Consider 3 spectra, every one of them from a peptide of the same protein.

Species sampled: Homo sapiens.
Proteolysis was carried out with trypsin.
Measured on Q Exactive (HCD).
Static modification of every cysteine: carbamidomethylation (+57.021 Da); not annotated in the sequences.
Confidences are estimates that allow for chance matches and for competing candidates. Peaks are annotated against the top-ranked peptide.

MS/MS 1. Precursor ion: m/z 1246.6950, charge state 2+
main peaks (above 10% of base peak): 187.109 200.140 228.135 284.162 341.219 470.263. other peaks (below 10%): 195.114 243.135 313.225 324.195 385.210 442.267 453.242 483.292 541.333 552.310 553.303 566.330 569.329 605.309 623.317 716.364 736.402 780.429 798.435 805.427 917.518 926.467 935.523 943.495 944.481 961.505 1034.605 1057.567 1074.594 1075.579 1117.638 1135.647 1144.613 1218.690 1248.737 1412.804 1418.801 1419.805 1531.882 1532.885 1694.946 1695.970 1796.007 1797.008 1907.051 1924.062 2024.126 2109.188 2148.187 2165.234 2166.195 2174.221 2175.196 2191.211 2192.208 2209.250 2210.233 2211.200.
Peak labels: [(187.109, "y2 +PA"), (284.162, "y3 +P"), (385.210, "y4 +T"), (623.317, "y6 +HT"), (736.402, "y7 +I"), (1218.690, "y11"), (1418.801, "y13 +SI"), (1531.882, "y14 +I"), (1694.946, "y15 +Y"), (1796.007, "y16 +T"), (1924.062, "y17 +Q"), (228.135, "b2 +NL"), (341.219, "b3 +L"), (470.263, "b4 +E"), (569.329, "b5 +V"), (798.435, "b7 +QT"), (961.505, "b8 +Y"), (1074.594, "b9 +I"), (2209.250, "b19"), (605.309, "y6-18"), (1907.051, "y17-17"), (324.195, "b3-17"), (453.242, "b4-17"), (552.310, "b5-17"), (780.429, "b7-18"), (943.495, "b8-18"), (944.481, "b8-17"), (1057.567, "b9-17"), (2191.211, "b19-18"), (2192.208, "b19-17"), (200.140, "a2"), (313.225, "a3"), (442.267, "a4"), (541.333, "a5"), (195.114, "int(PP)"), (243.135, "int(LE)"), (483.292, "int(ILQQ)"), (1419.805, "y13 M+1"), (1532.885, "y14 M+1"), (1797.008, "y16 M+1")]
Peptide candidates: {"NLLEVQTYISILQQIIHTTPPA": "firm"}

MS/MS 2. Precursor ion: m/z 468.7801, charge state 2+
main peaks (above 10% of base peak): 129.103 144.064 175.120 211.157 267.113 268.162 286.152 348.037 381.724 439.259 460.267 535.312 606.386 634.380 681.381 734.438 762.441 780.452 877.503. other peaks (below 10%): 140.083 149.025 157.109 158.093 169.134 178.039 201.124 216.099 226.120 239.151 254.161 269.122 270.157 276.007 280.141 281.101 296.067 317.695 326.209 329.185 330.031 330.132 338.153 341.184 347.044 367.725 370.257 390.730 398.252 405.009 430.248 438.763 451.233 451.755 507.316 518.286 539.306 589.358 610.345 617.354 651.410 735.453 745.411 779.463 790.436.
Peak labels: [(175.120, "y1 +R"), (539.306, "y4 +HVQ"), (270.157, "y4^2"), (610.345, "y5 +A"), (681.381, "y6 +A"), (780.452, "y7 +V"), (390.730, "y7^2"), (398.252, "b4"), (535.312, "b5 +H"), (268.162, "b5^2"), (634.380, "b6 +V"), (317.695, "b6^2"), (762.441, "b7 +Q"), (381.724, "b7^2"), (157.109, "y1-18"), (158.093, "y1-17"), (286.152, "y2-17"), (239.151, "b2-17"), (518.286, "b5-17"), (617.354, "b6-17"), (745.411, "b7-17"), (370.257, "a4"), (507.316, "a5"), (606.386, "a6"), (460.267, "precursor-17^2"), (280.141, "int(AAH)")]
Peptide candidates: {"RVAAHVQR": "firm"}

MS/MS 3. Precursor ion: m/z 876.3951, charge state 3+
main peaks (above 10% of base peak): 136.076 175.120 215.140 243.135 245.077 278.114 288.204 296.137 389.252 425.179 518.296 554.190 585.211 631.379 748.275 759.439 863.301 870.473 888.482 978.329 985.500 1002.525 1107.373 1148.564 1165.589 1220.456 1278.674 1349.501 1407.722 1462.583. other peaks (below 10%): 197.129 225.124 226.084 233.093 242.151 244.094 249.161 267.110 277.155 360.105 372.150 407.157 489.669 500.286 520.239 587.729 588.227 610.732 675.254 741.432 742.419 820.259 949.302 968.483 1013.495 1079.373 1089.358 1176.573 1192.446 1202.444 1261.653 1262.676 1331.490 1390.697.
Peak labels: [(175.120, "y1 +R"), (288.204, "y2 +L"), (389.252, "y3 +T"), (518.296, "y4 +E"), (631.379, "y5 +I"), (759.439, "y6 +Q"), (888.482, "y7 +E"), (1002.525, "y8 +N"), (1165.589, "y9 +Y"), (1278.674, "y10 +L"), (1407.722, "y11 +Q(deam)"), (296.137, "b3 +SAH"), (425.179, "b4 +E"), (585.211, "b5 +C"), (748.275, "b6 +Y"), (863.301, "b7 +D"), (978.329, "b8 +D"), (489.669, "b8^2"), (1107.373, "b9 +E"), (554.190, "b9^2"), (1220.456, "b10 +I"), (610.732, "b10^2"), (1349.501, "b11 +Q(deam)"), (675.254, "b11^2"), (1462.583, "b12 +L"), (500.286, "y4-18"), (741.432, "y6-18"), (742.419, "y6-17"), (870.473, "y7-18"), (985.500, "y8-17"), (1148.564, "y9-17"), (1261.653, "y10-17"), (1390.697, "y11-17"), (1089.358, "b9-18"), (1202.444, "b10-18"), (1331.490, "b11-18"), (1079.373, "a9"), (197.129, "int(TL-18)"), (215.140, "int(TL)"), (225.124, "int(EI-18)"), (226.084, "int(NE-18)"), (242.151, "int(QI)"), (243.135, "int(EI)"), (244.094, "int(NE)"), (245.077, "int(DE)"), (249.161, "int(LY-28)"), (267.110, "int(HE)"), (277.155, "int(LY)"), (278.114, "int(YN)"), (360.105, "int(DDE)"), (372.150, "int(NEQ)"), (407.157, "int(YNE)"), (520.239, "int(Q(deam)LYN)"), (136.076, "imm Y")]
Peptide candidates: {"SAHECYDDEIQ(deam)LYNEQIETLR": "firm"}

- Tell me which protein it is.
  Filensin (BFSP1, Q12934).

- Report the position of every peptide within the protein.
  RVAAHVQR (50-57), NLLEVQTYISILQQIIHTTPPA (179-200), SAHECYDDEIQLYNEQIETLR (255-275).

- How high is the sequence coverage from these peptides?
  That is 51 of 665 residues, so 8%.